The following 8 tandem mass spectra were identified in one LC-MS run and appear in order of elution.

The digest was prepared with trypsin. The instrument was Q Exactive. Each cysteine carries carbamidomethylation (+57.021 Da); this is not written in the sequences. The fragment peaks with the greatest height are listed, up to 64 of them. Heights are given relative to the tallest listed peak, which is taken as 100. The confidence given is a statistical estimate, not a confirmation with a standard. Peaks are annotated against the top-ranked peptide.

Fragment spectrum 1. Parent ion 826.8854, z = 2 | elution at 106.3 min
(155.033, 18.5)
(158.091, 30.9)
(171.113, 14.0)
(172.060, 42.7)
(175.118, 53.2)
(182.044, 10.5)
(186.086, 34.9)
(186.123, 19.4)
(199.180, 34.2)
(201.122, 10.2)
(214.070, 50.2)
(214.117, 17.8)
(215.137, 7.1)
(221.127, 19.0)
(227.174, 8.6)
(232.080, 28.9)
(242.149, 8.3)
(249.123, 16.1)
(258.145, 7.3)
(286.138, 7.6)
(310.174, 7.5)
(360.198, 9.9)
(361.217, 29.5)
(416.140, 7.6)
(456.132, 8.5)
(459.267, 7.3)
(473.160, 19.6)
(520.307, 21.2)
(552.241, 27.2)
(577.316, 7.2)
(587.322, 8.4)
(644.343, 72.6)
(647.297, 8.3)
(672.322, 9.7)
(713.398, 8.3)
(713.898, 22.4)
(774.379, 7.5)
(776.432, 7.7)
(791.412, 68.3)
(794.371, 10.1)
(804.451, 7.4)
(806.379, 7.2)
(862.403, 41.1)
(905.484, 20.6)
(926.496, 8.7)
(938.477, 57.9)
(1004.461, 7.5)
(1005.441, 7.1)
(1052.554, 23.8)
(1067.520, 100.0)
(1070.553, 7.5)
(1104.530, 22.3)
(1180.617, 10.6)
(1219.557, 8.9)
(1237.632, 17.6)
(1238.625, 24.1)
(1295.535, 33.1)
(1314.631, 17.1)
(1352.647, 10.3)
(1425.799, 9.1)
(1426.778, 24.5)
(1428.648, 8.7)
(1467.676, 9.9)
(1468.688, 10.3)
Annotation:
- 158.091: a2
- 171.113: internal-GI
- 175.118: y1
- 186.086: b2
- 186.123: internal-VN-CO
- 214.117: internal-VN
- 286.138: internal-DGI
- 360.198: y3
- 416.140: b4
- 456.132: b5-NH3
- 459.267: y4
- 473.160: b5
- 587.322: y6
- 644.343: y7
- 774.379: y8-NH3
- 791.412: y8
- 938.477: y9
- 1067.520: y10
- 1180.617: y11
- 1237.632: y12
- 1238.625: y12 13C
- 1352.647: y13
- 1467.676: y14
- 1468.688: y14 13C
Best hit: NADDGIEFFGGAVNAR
Estimated confidence: 99%

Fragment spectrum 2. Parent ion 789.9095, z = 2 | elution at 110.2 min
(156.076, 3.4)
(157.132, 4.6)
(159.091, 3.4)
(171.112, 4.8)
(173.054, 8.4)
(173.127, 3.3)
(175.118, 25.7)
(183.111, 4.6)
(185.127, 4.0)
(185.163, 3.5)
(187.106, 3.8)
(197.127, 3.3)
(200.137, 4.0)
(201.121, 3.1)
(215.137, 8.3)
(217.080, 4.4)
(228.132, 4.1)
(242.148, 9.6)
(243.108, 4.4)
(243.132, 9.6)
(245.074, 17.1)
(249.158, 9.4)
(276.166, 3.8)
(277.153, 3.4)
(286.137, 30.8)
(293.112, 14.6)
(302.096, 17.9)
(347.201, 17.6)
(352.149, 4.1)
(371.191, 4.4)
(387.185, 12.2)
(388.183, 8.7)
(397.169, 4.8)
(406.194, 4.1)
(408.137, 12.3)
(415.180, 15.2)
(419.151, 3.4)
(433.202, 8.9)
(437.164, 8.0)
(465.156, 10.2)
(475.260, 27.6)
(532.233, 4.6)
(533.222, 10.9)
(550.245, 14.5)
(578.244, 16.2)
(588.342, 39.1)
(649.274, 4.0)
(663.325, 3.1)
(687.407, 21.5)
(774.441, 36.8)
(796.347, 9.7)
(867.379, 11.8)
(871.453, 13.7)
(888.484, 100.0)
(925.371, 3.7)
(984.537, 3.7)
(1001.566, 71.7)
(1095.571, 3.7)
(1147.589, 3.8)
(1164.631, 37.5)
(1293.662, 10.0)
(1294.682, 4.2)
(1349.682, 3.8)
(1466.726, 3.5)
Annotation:
- 171.112: b2
- 173.054: internal-GD
- 175.118: y1
- 187.106: internal-SV
- 200.137: internal-LN-CO
- 217.080: internal-DE-CO
- 228.132: internal-LN
- 242.148: internal-IQ
- 245.074: internal-DE
- 249.158: internal-YL-CO
- 276.166: y2
- 277.153: internal-YL
- 286.137: b3
- 293.112: internal-EY
- 302.096: internal-GDE
- 347.201: y3
- 387.185: a4
- 388.183: internal-EYL-H2O
- 397.169: b4-H2O
- 406.194: internal-EYL
- 408.137: internal-DEY
- 415.180: b4
- 465.156: internal-GDEY
- 475.260: y4
- 550.245: a5
- 578.244: b5
- 588.342: y5
- 687.407: y6
- 774.441: y7
- 871.453: y8-NH3
- 888.484: y8
- 984.537: y9-NH3
- 1001.566: y9
- 1164.631: y10
- 1293.662: y11
Best hit: LGDEYLNSVIQATR
Estimated confidence: 99%

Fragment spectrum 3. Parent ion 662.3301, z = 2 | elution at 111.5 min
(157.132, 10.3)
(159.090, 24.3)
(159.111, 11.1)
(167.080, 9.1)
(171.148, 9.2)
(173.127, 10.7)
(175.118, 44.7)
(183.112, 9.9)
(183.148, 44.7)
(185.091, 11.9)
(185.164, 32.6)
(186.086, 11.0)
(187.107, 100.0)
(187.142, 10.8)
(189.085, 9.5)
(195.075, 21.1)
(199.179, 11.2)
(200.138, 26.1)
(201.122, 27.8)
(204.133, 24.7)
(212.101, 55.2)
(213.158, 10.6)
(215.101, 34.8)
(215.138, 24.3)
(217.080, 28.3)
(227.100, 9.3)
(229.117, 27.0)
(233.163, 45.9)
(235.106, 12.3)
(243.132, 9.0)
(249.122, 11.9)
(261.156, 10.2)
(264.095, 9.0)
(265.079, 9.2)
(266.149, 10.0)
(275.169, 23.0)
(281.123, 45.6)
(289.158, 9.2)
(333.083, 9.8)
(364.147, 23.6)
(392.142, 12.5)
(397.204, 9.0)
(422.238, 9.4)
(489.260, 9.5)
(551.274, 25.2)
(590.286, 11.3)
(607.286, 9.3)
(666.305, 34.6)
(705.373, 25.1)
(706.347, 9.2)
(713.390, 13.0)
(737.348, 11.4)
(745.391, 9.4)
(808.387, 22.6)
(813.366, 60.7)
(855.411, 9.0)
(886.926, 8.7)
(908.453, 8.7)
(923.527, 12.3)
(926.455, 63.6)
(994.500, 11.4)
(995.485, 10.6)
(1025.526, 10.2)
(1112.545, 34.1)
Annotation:
- 187.107: y2-NH3
- 195.075: b2-NH3
- 204.133: y2
- 212.101: b2
- 275.169: y3
- 281.123: b3-H2O
- 392.142: internal-FDE
- 422.238: y4
- 551.274: y5
- 666.305: y6
- 813.366: y7
- 908.453: y8-H2O
- 926.455: y8
- 1025.526: y9
- 1112.545: y10
Best hit: NPSVLFDEFAGK
Estimated confidence: 99%

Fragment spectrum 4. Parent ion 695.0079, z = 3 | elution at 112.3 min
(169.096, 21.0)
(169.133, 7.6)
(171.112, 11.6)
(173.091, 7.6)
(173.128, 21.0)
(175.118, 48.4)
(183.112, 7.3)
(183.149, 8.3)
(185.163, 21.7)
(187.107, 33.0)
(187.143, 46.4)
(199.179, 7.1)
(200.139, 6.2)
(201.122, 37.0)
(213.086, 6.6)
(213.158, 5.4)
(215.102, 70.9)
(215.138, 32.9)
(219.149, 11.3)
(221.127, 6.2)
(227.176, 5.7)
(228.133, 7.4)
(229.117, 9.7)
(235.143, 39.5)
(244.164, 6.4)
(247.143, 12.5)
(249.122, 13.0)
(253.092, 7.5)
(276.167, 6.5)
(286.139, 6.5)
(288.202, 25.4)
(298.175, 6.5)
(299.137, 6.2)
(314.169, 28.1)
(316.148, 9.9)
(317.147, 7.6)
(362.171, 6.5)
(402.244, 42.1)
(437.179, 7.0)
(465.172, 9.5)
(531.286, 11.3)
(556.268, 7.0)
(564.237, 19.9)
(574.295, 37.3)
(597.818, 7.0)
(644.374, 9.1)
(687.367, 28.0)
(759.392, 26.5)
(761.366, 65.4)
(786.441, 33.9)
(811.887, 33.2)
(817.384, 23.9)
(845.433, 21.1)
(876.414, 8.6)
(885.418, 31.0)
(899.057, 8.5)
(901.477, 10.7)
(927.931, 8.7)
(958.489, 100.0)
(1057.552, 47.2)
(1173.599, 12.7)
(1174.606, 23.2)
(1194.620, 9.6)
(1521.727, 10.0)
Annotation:
- 171.112: internal-IG
- 175.118: y1
- 185.163: internal-VI-CO
- 187.107: a2
- 200.139: internal-LN-CO
- 201.122: internal-DL-CO
- 213.086: internal-PD
- 213.158: internal-VI
- 215.102: b2
- 219.149: internal-VF-CO
- 221.127: internal-FT-CO
- 228.133: internal-LN
- 229.117: internal-DL
- 247.143: internal-VF
- 249.122: internal-FT
- 253.092: internal-DH
- 286.139: internal-IGD
- 314.169: b3
- 362.171: internal-DVF
- 402.244: y3
- 465.172: internal-PDDH
- 564.237: internal-PDDHV
- 574.295: y5
- 597.818: y11²⁺
- 687.367: y6
- 761.366: y14²⁺
- 786.441: y7
- 811.887: y15²⁺
- 876.414: y16-H2O²⁺
- 885.418: y16²⁺
- 901.477: y8
- 958.489: y9
- 1057.552: y10
- 1194.620: y11
- 1521.727: y14
Best hit: VDVFTPDDHVGDVIGDLNR
Estimated confidence: 99%

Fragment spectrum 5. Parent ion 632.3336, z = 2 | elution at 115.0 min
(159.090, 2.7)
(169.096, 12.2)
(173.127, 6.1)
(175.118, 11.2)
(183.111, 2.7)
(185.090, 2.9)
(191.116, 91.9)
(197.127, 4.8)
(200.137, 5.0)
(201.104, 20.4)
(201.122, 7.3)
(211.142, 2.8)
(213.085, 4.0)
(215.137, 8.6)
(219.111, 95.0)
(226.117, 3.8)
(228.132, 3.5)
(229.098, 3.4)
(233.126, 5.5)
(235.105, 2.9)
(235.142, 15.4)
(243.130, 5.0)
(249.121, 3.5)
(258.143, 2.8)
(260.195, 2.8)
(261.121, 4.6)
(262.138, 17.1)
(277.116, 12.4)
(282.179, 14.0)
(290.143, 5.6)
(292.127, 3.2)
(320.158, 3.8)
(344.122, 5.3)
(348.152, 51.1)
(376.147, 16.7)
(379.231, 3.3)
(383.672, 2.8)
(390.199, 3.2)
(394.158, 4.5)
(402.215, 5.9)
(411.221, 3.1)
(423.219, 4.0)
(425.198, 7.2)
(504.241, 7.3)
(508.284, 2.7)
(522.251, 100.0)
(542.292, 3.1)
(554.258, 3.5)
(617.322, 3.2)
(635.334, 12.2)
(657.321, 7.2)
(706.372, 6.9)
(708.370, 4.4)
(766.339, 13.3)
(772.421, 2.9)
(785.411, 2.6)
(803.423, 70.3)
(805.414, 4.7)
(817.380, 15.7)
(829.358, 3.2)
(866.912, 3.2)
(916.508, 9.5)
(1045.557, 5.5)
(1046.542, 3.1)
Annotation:
- 169.096: internal-PA
- 191.116: a2
- 201.104: b2-H2O
- 211.142: internal-LP
- 215.137: internal-EL-CO
- 219.111: b2
- 233.126: internal-PY-CO
- 243.130: internal-EL
- 249.121: internal-FE-CO
- 261.121: internal-PY
- 262.138: y2
- 277.116: internal-FE
- 282.179: internal-LPA
- 320.158: a3
- 348.152: b3
- 376.147: internal-PYD
- 379.231: internal-PALP
- 390.199: internal-FEL
- 402.215: y7²⁺
- 411.221: internal-ELPA
- 425.198: y3
- 504.241: y4-H2O
- 522.251: y4
- 542.292: internal-PALPY
- 617.322: y5-H2O
- 635.334: y5
- 657.321: internal-PALPYD
- 706.372: y6
- 785.411: y7-H2O
- 803.423: y7
- 916.508: y8
- 1045.557: y9
Best hit: AFELPALPYDK
Estimated confidence: 99%

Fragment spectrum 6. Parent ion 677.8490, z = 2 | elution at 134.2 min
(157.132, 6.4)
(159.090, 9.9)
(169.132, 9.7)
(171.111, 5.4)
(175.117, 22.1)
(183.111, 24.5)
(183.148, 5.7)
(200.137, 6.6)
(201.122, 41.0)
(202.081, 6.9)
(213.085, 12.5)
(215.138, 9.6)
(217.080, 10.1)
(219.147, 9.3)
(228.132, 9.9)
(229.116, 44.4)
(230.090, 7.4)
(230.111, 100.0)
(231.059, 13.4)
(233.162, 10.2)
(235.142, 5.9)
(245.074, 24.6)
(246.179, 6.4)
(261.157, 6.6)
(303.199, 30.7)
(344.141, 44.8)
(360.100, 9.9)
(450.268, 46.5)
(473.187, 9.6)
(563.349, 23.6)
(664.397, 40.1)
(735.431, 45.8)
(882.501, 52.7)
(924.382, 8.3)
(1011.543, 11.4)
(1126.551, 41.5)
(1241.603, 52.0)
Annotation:
- 201.122: a2
- 215.138: internal-TL
- 217.080: internal-DE-CO
- 229.116: b2
- 231.059: internal-DD
- 233.162: internal-LF-CO
- 245.074: internal-DE
- 246.179: y2
- 261.157: internal-LF
- 303.199: y3
- 344.141: b3
- 360.100: internal-DDE
- 450.268: y4
- 473.187: b4
- 563.349: y5
- 664.397: y6
- 735.431: y7
- 882.501: y8
- 1011.543: y9
- 1241.603: y11
Best hit: IDDEFATLFGVK
Estimated confidence: 99%

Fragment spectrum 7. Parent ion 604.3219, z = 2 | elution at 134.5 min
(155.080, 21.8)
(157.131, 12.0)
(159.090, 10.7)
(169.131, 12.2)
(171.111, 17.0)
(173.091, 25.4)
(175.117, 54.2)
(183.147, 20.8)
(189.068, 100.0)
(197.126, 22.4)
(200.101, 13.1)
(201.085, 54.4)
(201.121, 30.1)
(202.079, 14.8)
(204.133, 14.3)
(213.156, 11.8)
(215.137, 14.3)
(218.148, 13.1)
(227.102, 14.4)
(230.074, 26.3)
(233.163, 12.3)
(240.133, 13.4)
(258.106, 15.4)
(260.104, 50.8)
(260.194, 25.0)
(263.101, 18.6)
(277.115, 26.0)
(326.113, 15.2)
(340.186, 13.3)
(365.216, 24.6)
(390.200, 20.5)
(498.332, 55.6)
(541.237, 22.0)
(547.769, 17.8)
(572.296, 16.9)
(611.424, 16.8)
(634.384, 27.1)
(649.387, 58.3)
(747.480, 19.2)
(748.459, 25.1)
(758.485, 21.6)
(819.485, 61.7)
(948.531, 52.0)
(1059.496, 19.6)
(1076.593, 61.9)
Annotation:
- 189.068: b2
- 258.106: internal-GAE
- 260.104: b3
- 260.194: y2
- 390.200: internal-FEL
- 541.237: b6-H2O
- 649.387: y5
- 748.459: y6
- 819.485: y7
- 948.531: y8
- 1076.593: y10
Best hit: MGAEAVFELLK
Estimated confidence: 99%

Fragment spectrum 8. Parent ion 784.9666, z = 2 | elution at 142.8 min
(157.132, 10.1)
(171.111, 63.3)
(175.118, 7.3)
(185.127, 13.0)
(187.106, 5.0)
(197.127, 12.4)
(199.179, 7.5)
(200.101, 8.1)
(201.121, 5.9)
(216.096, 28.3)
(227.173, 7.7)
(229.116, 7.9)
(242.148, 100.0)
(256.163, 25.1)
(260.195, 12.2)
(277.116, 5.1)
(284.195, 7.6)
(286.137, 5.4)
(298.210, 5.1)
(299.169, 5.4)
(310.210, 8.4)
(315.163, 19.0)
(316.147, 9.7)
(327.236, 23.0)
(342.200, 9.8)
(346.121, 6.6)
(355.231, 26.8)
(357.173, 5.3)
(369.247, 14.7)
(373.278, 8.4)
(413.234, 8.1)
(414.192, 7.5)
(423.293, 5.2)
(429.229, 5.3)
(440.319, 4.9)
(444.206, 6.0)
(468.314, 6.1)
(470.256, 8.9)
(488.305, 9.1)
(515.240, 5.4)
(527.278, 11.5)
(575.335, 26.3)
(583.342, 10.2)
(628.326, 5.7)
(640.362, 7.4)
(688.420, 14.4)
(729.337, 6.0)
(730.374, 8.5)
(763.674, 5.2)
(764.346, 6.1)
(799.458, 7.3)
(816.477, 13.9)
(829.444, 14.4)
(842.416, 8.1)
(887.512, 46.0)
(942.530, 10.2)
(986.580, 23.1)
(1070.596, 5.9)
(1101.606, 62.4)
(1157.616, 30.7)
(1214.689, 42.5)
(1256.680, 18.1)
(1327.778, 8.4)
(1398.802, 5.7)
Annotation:
- 157.132: internal-AL-CO
- 171.111: b2
- 185.127: internal-AL
- 199.179: internal-LL-CO
- 200.101: internal-AQ
- 201.121: internal-IS
- 227.173: internal-LL
- 229.116: internal-LD
- 242.148: b3
- 256.163: internal-AAL
- 260.195: y2
- 286.137: internal-DVA
- 298.210: internal-ALL
- 299.169: internal-VAQ
- 316.147: internal-ISD
- 327.236: a4
- 342.200: internal-LLD
- 355.231: b4
- 369.247: internal-AALL
- 373.278: y3
- 413.234: internal-ALLD
- 414.192: internal-DVAQ
- 429.229: internal-ISDI
- 440.319: a5
- 444.206: internal-QISD
- 468.314: b5
- 488.305: y4
- 575.335: y5
- 583.342: b6
- 688.420: y6
- 816.477: y7
- 887.512: y8
- 986.580: y9
- 1101.606: y10
- 1214.689: y11
- 1327.778: y12
- 1398.802: y13
Best hit: VAALLDVAQISDIIK
Estimated confidence: 99%